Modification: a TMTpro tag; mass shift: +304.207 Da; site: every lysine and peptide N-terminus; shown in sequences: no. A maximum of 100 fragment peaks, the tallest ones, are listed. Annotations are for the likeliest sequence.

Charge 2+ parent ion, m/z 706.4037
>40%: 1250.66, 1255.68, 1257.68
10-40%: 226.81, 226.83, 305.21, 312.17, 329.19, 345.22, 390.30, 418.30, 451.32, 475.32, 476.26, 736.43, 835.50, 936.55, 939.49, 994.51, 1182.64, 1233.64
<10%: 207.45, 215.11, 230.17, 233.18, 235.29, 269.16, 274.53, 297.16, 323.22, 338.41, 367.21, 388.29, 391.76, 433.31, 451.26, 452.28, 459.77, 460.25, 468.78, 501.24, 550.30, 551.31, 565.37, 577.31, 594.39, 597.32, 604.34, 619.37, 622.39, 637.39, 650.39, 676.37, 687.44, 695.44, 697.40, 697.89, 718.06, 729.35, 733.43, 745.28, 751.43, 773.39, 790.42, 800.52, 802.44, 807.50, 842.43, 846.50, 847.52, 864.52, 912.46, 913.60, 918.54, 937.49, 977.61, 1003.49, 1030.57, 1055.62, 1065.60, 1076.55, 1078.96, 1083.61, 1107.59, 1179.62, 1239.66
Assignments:
* 329.19 = y(3)+ +PGR
* 476.26 = y(4)+ +F
* 577.31 = y(5)+ +T
* 676.37 = y(6)+ +V
* 790.42 = y(7)+ +N
* 937.49 = y(8)+ +F
* 994.51 = y(9)+ +G
* 418.30 = b(1)+ +I
* 475.32 = b(2)+ +G
* 622.39 = b(3)+ +F
* 736.43 = b(4)+ +N
* 835.50 = b(5)+ +V
* 936.55 = b(6)+ +T
* 1083.61 = b(7)+ +F
* 215.11 = y(2)-NH3+
* 312.17 = y(3)-NH3+
* 773.39 = y(7)-NH3+
* 918.54 = b(6)-H2O+
* 1065.60 = b(7)-H2O+
* 390.30 = a(1)+
* 594.39 = a(3)+
* 807.50 = a(5)+
* 1055.62 = a(7)+
* 697.40 = precursor-H2O++
* 697.89 = precursor-NH3++
* 305.21 = cleaved tag
Putative peptide: IGFNVTFPGR - near certain
Chemical formula: C60[13C]7H103N15[15N]2O16; Precursor error: -1.1 ppm; Bonds covered: 7 of 9; Protein: Cytochrome c domain-containing protein (Bd1159, Q6MNS8); Position in protein: 167-176

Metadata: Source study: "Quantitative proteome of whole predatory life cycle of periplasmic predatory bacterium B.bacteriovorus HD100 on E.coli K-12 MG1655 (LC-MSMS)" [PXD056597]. The origin of the sample is Bdellovibrio bacteriovorus HD100. The sample: strain: HD100 and K-12 MG1655; material: cell pellet; genotype: wild type; medium: Ca/HEPES buffer. Protein cleavage by trypsin. Note that the instrument was Orbitrap Fusion Lumos.